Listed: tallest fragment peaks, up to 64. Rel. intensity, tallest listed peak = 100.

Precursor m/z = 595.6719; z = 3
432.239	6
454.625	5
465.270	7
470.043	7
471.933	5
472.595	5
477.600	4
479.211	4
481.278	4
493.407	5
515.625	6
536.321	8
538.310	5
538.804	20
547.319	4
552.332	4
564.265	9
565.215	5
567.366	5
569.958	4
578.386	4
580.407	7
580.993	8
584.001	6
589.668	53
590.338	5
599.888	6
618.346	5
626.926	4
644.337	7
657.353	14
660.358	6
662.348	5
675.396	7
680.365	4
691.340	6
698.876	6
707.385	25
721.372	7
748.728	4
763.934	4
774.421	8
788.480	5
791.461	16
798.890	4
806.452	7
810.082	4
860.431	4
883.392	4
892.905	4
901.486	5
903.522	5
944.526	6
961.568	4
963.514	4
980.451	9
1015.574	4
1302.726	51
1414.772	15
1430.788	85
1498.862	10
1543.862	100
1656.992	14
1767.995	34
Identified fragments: 791.461 [y_6], 961.568 [y_8 +GI], 481.278 [y_8 2+], 538.310 [y_9 2+ +N], 1302.726 [y_11 +NI], 1430.788 [y_12 +Q], 477.600 [y_12 3+], 1543.862 [y_13 +L], 660.358 [y_5-H2O], 774.421 [y_6-NH3], 944.526 [y_8-NH3], 707.385 [y_12-NH3 2+], 763.934 [y_13-NH3 2+], 806.452 [b_7-H2O], 589.668 [precursor-H2O 3+]
Proposed sequence: QLLQNINGIIEAFRR (60%)

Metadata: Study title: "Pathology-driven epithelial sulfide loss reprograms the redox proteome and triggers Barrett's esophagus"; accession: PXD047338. Sample: Homo sapiens. Conditions of this sample: material: esophageal biopsy. Proteins were cut into peptides with trypsin. MS instrument: timsTOF Pro 2.